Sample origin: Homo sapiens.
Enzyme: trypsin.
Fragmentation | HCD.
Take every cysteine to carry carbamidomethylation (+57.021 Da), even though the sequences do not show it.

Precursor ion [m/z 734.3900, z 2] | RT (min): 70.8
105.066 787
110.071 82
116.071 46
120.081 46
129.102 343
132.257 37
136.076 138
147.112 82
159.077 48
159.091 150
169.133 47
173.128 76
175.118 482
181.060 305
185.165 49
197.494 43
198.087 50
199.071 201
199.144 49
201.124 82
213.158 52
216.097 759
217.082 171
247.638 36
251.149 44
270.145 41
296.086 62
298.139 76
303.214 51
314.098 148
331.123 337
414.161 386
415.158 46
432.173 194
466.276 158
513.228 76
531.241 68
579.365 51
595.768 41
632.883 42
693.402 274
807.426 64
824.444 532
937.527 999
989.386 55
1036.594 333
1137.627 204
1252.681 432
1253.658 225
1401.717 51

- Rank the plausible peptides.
  SQDTVLMNLYKR - 90%

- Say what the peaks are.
  136.076 -> immonium Y, 173.128 -> internal TV-CO, 175.118 -> y1, 185.165 -> internal VL-CO, 198.087 -> b2-H2O, 199.071 -> b2-NH3, 201.124 -> internal TV, 213.158 -> internal VL, 216.097 -> b2, 217.082 -> internal DT, 303.214 -> y2, 314.098 -> b3-NH3, 331.123 -> b3, 414.161 -> b4-H2O, 432.173 -> b4, 466.276 -> y3, 513.228 -> b5-H2O, 531.241 -> b5, 579.365 -> y4, 693.402 -> y5, 807.426 -> y6-NH3, 824.444 -> y6, 937.527 -> y7, 1036.594 -> y8, 1252.681 -> y10

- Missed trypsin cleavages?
  1 (after K11).

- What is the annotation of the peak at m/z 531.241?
  m/z 531.241 = b5; the first 5 residues (SQDTV), charge 1+.